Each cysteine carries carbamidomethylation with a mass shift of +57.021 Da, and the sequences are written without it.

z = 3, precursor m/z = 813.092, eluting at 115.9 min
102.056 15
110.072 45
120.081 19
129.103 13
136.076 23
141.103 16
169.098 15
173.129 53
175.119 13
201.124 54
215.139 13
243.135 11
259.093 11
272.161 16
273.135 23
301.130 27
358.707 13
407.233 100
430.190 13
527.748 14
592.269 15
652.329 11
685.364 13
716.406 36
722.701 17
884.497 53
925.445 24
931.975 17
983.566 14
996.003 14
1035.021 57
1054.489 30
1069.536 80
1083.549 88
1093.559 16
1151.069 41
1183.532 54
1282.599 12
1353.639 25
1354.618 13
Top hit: SLAPPGEASLCLEEVAPPASGTRK
Match probability: 90%
Elemental formula: C104H173N29O36S | Calculated monoisotopic mass: 2436.2319 Da | Bonds covered: 8 of 23 | Taxon: Homo sapiens | Observed mass: 2436.254 Da | Order taken from the database: S1-L2, P5-E7, A8-E14, P18-K24
Explained peaks: Imm-E (102.056), y1-H2O (129.103), int. AP-CO (141.103), int. AP (169.098), a2 (173.129), b2 (201.124), int. LE-CO (215.139), int. LE (243.135), int. EE (259.093), b3 (272.161), y7^2 (358.707), y8^2 (407.233), b7 (652.329), y7 (716.406), y21^3 (722.701), y9 (884.497), y10 (983.566), y20^2 (1035.021), y21^2 (1083.549)

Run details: The material is from Homo sapiens. Sample conditions: material: stimulated saliva; extract: LysC and trypsin digest; method: nano-LC C18 reversed phase, Q Exactive HF, top12 DDA HCD. Fragmentation was done with HCD.